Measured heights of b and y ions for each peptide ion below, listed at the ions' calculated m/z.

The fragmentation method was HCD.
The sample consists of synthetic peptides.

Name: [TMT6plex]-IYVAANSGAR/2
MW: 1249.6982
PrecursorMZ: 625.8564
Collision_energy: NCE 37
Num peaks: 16
175.119 91 y1
303.178 8 y3
343.254 73 b1
390.210 8 y4
504.252 8 y5
506.318 47 b2
575.290 15 y6
605.386 40 b3
646.327 32 y7
676.423 46 b4
745.395 43 y8
747.460 39 b5
861.503 16 b6
908.458 100 y9
948.535 7 b7
1005.557 13 b8

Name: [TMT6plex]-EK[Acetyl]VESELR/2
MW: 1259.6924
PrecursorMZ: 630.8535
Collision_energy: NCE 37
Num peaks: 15
175.119 69 y1
288.203 100 y2
359.213 22 b1
379.218 4 b4 2+
417.246 4 y3
487.256 4 b6 2+
504.278 35 y4
529.318 40 b2
628.387 36 b3
633.320 8 y5
732.389 10 y6
757.429 48 b4
844.461 26 b5
902.494 32 y7
973.504 70 b6

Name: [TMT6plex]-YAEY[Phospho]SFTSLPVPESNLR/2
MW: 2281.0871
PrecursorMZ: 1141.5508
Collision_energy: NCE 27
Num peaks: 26
175.119 20 y1
288.203 8 y2
393.234 39 b1
402.246 5 y3
464.271 30 b2
489.278 28 y4
593.313 23 b3
618.321 2 y5
715.373 100 y6
814.442 3 y7
836.343 8 b4
911.495 86 y8
923.375 5 b5
1024.579 14 y9
1070.443 9 b6
1111.611 15 y10
1171.491 7 b7
1212.658 9 y11
1258.523 4 b8
1371.607 17 b9
1446.759 3 y13
1468.660 2 b10
1567.728 21 b11
1689.788 2 y14
1793.824 3 b13
1889.868 3 y16

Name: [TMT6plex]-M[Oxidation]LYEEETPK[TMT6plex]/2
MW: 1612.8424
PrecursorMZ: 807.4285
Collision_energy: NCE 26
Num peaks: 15
376.276 11 y1
377.206 29 b1
473.328 100 y2
490.290 20 b2
574.376 35 y3
653.353 15 b3
703.419 21 y4
782.396 15 b4
832.461 24 y5
911.438 11 b5
961.504 20 y6
1040.481 16 b6
1124.567 22 y7
1141.528 20 b7
1237.651 18 y8

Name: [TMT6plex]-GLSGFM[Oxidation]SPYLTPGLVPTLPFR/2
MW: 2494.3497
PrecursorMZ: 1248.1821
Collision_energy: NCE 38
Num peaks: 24
175.119 29 y1
287.192 51 b1
322.187 3 y2
400.276 61 b2
419.240 43 y3
487.308 48 b3
532.324 16 y4
544.329 56 b4
633.372 5 y5
691.398 87 b5
730.425 91 y6
829.493 16 y7
838.433 19 b6
925.465 16 b7
942.577 5 y8
999.599 7 y9
1096.651 100 y10
1185.581 6 b9
1197.699 28 y11
1298.665 9 b10
1310.783 14 y12
1399.713 7 b11
1570.899 37 y14
1657.931 13 y15

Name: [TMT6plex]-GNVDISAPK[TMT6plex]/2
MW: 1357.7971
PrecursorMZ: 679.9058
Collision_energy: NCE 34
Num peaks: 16
287.192 12 b1
316.202 3 y4 2+
376.276 12 y1
401.235 22 b2
473.328 100 y2
500.303 15 b3
544.366 17 y3
615.330 71 b4
631.398 24 y4
728.414 13 b5
744.482 23 y5
815.446 14 b6
859.509 9 y6
886.483 18 b7
958.577 2 y7
1072.620 1 y8

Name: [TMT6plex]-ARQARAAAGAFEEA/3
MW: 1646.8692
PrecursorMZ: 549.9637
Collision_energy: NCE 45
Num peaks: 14
219.098 2 y2
229.158 2 b2 2+
301.207 7 b1
406.756 13 b5 2+
442.275 2 b6 2+
457.308 4 b2
477.793 6 b7 2+
513.312 11 b8 2+
541.823 100 b9 2+
577.341 84 b10 2+
650.875 22 b11 2+
656.404 3 b4
715.397 13 b12 2+
1153.675 3 b10

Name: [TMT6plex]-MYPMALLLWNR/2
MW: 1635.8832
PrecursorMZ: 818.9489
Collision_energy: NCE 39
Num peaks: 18
175.119 29 y1
289.162 8 y2
361.211 100 b1
475.241 9 y3
524.274 53 b2
588.325 8 y4
621.327 2 b3
701.409 6 y5
752.367 10 b4
814.493 5 y6
823.404 28 b5
885.531 6 y7
936.488 22 b6
1016.571 4 y8
1049.573 11 b7
1113.624 35 y9
1162.657 6 b8
1276.687 12 y10

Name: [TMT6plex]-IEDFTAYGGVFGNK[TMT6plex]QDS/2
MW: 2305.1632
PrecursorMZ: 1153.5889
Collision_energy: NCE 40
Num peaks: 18
343.254 36 b1
472.297 26 b2
587.324 100 b3
706.393 19 y4
734.392 20 b4
820.436 5 y5
835.440 21 b5
877.458 10 y6
906.477 15 b6
1024.526 10 y7
1069.540 6 b7
1123.594 2 y8
1126.562 5 b8
1180.616 3 y9
1183.583 8 b9
1237.637 5 y10
1282.652 2 b10
1400.701 2 y11

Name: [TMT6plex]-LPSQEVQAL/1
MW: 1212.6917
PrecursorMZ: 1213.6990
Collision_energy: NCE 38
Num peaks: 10
132.102 2 y1
343.254 100 b1
440.307 7 b2
527.339 12 b3
655.398 20 b4
784.440 52 b5
871.452 2 y8
883.509 14 b6
1011.567 12 b7
1082.604 3 b8

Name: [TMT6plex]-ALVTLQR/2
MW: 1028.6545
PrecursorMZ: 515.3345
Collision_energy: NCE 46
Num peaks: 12
175.119 82 y1
301.207 65 b1
303.178 10 y2
365.235 1 y6 2+
414.291 100 b2
416.262 8 y3
513.360 81 b3
517.309 9 y4
614.407 50 b4
616.378 9 y5
727.492 4 b5
729.462 8 y6

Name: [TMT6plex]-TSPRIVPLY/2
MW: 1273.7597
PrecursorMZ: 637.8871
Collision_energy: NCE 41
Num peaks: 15
182.081 10 y1
295.165 17 y2
331.218 19 b1
336.206 100 b4 2+
392.218 19 y3
392.748 15 b5 2+
418.250 61 b2
442.282 15 b6 2+
490.808 24 b7 2+
547.350 11 b8 2+
671.404 11 b4
784.488 8 b5
857.524 22 y7
883.556 7 b6
944.556 22 y8